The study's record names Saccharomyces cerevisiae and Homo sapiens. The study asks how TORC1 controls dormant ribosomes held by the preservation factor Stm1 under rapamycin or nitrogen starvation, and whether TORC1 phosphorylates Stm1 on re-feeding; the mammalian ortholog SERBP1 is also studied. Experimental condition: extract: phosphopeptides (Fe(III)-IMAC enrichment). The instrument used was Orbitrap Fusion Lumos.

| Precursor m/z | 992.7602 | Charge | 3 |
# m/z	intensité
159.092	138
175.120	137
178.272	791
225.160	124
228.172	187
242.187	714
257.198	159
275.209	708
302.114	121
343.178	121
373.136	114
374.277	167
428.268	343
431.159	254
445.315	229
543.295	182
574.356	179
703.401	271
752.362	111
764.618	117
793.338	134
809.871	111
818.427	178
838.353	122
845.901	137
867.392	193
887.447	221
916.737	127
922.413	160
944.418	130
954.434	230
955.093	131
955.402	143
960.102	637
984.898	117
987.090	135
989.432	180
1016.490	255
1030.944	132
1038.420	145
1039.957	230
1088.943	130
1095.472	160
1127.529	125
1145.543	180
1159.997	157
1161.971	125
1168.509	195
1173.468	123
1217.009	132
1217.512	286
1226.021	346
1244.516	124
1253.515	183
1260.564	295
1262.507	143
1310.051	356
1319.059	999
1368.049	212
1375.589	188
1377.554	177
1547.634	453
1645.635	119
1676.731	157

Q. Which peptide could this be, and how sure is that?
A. IKWDEQTSNTKGDDDEES(ph)DEEAVKK
Estimated probability: 99%
Other possibilities: none

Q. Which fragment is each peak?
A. 159.092 immonium W, 225.160 b2-NH3, 228.172 internal-VK, 242.187 b2, 257.198 y2-H2O, 275.209 y2, 302.114 internal-WD, 373.136 internal-DEQ, 374.277 y3, 428.268 b3, 431.159 internal-WDE, 445.315 y4, 543.295 b4, 574.356 y5, 703.401 y6, 752.362 b13 2+, 809.871 b14 2+, 818.427 y7, 867.392 b15 2+, 887.447 y8-H3PO4, 960.102 parent-H3PO4 3+, 987.090 parent-NH3 3+, 989.432 y18-H3PO4 2+, 1016.490 y9-H3PO4, 1030.944 b18-H3PO4 2+, 1038.420 y18 2+, 1039.957 y19-H3PO4 2+, 1088.943 y19 2+, 1145.543 y10-H3PO4, 1168.509 y21-H3PO4 2+, 1226.021 y22-H3PO4 2+, 1260.564 y11-H3PO4, 1319.059 y23-H3PO4 2+, 1368.049 y23 2+, 1375.589 y12-H3PO4, 1547.634 y14-H3PO4

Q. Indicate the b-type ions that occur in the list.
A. b2, b3, b4, b13, b14 and b15.

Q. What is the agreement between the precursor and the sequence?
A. Against the calculated m/z of 992.7592, the error is +1.0 ppm.

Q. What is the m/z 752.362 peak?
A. The identity of the m/z 752.362 peak is b13 2+: the first 13 residues (IKWDEQTSNTKGD), charge 2+.

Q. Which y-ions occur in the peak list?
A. y2, y3, y4, y5, y6, y7, y18, y19 and y23.